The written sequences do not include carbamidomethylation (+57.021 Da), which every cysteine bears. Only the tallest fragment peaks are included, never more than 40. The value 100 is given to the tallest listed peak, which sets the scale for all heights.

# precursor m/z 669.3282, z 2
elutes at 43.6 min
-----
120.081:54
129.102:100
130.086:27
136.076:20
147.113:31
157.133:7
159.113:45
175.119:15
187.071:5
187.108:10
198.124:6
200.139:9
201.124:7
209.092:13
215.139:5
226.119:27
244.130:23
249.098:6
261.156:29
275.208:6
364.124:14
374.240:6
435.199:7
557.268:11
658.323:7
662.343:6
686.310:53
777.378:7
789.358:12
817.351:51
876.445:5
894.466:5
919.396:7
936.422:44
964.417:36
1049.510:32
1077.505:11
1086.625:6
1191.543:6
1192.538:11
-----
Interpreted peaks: {"147.11": "y1", "261.16": "y2", "374.24": "y3", "557.27": "b5", "686.31": "b6", "817.35": "b7", "964.42": "b8", "1077.51": "b9", "1191.54": "b10", "129.10": "y1-H2O", "130.09": "y1-NH3", "244.13": "y2-NH3", "789.36": "a7", "936.42": "a8", "1049.51": "a9", "120.08": "imm(F)"}
Possible peptides:
  RAEAEEMFLNK (confidence 99%)
Modifications: none | Precursor error: -2.0 ppm | Intensity explained: 67% | Cleavages seen: 6 of 10 | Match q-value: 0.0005 | Protein's organism: Treponema denticola | Order not shown by the fragments: R1-E5

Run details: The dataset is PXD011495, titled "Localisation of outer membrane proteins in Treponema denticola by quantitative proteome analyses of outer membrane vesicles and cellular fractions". Biological source: Treponema denticola ATCC 35405. Sample details: strain: ATCC 35405. The proteins underwent trypsin digestion. Measured on Q Exactive.